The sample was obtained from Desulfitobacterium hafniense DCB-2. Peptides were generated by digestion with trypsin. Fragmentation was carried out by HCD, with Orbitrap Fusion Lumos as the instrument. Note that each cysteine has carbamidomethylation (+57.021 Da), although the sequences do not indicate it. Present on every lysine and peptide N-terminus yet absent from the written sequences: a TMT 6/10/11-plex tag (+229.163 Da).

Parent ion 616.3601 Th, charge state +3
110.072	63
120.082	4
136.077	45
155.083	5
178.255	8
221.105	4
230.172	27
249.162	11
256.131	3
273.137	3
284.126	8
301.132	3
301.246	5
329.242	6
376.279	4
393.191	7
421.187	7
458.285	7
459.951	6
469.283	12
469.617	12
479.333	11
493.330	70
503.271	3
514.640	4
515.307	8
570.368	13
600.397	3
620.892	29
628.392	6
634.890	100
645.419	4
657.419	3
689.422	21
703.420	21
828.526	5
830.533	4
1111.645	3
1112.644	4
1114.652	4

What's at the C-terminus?
It is phenylalanine (F).

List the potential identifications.
VEGLKPGEHYIF - 0.99

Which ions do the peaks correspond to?
110.072	immonium H
120.082	immonium F
136.077	immonium Y
155.083	PG internal
230.172	cleaved tag
273.137	HY-CO internal
284.126	PGE internal
301.132	HY internal
301.246	a1
329.242	b1
421.187	PGEH internal
458.285	b2
493.330	b5²⁺
515.307	b3
570.368	b7²⁺
600.397	a4
628.392	b4
634.890	b8²⁺
657.419	EGLK internal
703.420	b9²⁺

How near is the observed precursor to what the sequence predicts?
With a calculated m/z of 616.3538, the error comes to +10.3 ppm.